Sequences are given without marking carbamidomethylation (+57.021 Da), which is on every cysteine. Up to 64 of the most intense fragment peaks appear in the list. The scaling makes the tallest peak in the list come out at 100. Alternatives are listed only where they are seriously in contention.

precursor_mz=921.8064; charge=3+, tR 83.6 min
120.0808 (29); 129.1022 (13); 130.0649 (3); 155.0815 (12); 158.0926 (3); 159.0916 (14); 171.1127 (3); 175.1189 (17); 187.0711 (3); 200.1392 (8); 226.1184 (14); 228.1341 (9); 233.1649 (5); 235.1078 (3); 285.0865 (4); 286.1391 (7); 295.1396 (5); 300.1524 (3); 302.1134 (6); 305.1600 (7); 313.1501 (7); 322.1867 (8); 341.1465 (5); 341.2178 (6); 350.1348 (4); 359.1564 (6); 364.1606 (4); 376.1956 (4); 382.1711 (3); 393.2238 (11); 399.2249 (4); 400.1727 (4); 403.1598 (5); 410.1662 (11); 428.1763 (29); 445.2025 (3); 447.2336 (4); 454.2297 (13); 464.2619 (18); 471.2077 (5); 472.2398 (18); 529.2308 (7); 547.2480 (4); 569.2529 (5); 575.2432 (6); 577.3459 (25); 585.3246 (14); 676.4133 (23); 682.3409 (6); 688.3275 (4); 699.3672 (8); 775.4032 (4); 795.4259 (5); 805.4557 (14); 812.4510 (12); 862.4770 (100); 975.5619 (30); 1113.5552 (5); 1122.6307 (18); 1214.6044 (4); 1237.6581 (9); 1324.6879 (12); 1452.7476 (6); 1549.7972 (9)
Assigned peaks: 175.1189 y1 +R; 322.1867 y2 +F; 393.2238 y3 +A; 464.2619 y4 +A; 577.3459 y5 +I; 676.4133 y6 +V; 805.4557 y7 +E; 862.4770 y8 +G; 975.5619 y9 +I; 1122.6307 y10 +F; 1237.6581 y11 +D; 1324.6879 y12 +S; 1452.7476 y14 +GA; 1549.7972 y15 +P; 775.4032 y15^2+; 359.1564 b3 +DDK; 472.2398 b4 +L; 585.3246 b5 +I; 699.3672 b6 +N; 812.4510 b7 +I; 1113.5552 b9 +WD; 1214.6044 b10 +T; 158.0926 y1-NH3; 305.1600 y2-NH3; 376.1956 y3-NH3; 447.2336 y4-NH3; 341.1465 b3-H2O; 454.2297 b4-H2O; 682.3409 b6-NH3; 795.4259 b7-NH3; 155.0815 PG internal; 171.1127 IG internal; 187.0711 GE internal; 200.1392 IN-CO internal; 226.1184 PGA internal; 228.1341 IN internal; 286.1391 GEV internal; 302.1134 WD internal; 313.1501 PGAS internal; 341.2178 LIN internal; 350.1348 SDF internal; 399.2249 IGEV internal; 403.1598 WDT internal; 428.1763 PGASD internal; 575.2432 PGASDF internal; 120.0808 Imm-F; 159.0916 Imm-W
Call: DDKLINIWDTPGASDFIGEVIAAFR, probability 0.99
PTMs: none; Calculated mass: 2762.3915 Da; Bond coverage: 20 of 24; Source protein: Elongation factor G (TDE_0947, Q73P52); Residues: 71-95

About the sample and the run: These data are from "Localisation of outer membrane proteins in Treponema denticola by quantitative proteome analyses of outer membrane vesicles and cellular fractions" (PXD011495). This one is from Treponema denticola ATCC 35405. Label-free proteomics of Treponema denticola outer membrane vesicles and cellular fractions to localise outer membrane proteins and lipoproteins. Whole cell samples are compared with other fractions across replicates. Experimental condition: strain: ATCC 35405. The protease used was trypsin. Measurements were performed with Q Exactive as the instrument.